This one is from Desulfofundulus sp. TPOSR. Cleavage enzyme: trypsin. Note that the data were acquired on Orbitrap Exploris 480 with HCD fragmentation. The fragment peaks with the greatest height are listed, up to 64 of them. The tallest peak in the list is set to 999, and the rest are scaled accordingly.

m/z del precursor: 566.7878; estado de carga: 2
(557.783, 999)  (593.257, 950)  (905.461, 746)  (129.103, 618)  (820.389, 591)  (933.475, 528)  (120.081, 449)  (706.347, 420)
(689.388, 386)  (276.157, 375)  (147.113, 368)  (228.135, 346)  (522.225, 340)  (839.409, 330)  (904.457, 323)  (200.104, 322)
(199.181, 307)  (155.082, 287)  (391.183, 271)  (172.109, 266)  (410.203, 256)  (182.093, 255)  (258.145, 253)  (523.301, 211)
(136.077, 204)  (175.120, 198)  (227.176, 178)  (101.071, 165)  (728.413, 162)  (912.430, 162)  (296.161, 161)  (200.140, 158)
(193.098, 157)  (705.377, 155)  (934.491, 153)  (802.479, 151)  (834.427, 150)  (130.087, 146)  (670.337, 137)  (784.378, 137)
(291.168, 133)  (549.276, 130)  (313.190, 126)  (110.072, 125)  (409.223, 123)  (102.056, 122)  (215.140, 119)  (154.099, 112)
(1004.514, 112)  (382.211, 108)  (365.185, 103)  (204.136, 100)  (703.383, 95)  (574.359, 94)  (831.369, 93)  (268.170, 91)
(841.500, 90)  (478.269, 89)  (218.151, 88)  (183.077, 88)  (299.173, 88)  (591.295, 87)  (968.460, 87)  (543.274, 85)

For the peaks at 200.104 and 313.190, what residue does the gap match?
Here the gap is 113.086, a match for leucine or isoleucine (L/I) with its residue mass of 113.084.

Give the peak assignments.
y1 (147.11); y2 (276.16); y3 (391.18); y4 (522.23); y5 (593.26); y6 (706.35); y7 (820.39); y8 (933.48); y9 (1004.51); b2 (200.10); b3 (313.19); y1-H2O (129.10); y1-NH3 (130.09); y2-H2O (258.15); b2-H2O (182.09); b2-NH3 (183.08); b3-NH3 (296.16); b4-H2O (409.22); b4-NH3 (410.20); b8-H2O (839.41); b9-H2O (968.46); a1 (101.07); a2 (172.11); p-H2O++ (557.78); LN-CO internal (200.14); LN internal (228.14); ALN internal (299.17); imm(E) (102.06)

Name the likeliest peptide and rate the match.
QALNIAMDEK, 99%